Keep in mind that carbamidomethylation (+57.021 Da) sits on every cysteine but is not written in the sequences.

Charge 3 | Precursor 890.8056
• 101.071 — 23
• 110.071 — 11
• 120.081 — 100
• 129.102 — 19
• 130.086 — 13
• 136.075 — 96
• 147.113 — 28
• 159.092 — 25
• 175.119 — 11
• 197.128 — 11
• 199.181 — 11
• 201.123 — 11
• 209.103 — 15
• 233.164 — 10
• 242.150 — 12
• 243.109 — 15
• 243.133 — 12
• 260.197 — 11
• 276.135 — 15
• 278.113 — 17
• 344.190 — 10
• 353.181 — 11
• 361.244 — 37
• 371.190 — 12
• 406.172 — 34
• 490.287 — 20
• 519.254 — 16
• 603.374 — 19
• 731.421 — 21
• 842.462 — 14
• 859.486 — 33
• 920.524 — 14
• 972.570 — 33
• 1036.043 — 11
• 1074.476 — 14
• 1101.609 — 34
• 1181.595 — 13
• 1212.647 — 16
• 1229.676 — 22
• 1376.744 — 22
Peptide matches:
- YNQLLSLEGYLFQELQQLETLK - 0.99
Modified residues: none; Theoretical neutral mass: 2669.3952 Da; Error: -0.1 ppm; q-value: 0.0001; Species: Mus musculus; Residues the ladder does not order: Y1-N2, L5-L11
Fragment annotation: 147.113 y1, 260.197 y2, 361.244 y3, 490.287 y4, 603.374 y5, 859.486 y7, 972.570 y8, 1101.609 y9, 1229.676 y10, 1376.744 y11, 278.113 b2, 406.172 b3, 519.254 b4, 129.102 y1-H2O, 130.086 y1-NH3, 842.462 y7-NH3, 1212.647 y10-NH3, 201.123 int. LS, 242.150 int. QL, 243.109 int. NQ, 243.133 int. LE, 276.135 int. FQ, 353.181 int. QEL-H2O, 371.190 int. QEL, 101.071 immonium Q, 120.081 immonium F, 136.075 immonium Y

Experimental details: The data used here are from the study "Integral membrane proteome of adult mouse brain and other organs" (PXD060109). Sample organism: Mus musculus. Conditions of this sample: genotype: wild type; material: intestine; extract: integral membrane fraction (carbonate-extracted); time: adult. Protease used: trypsin.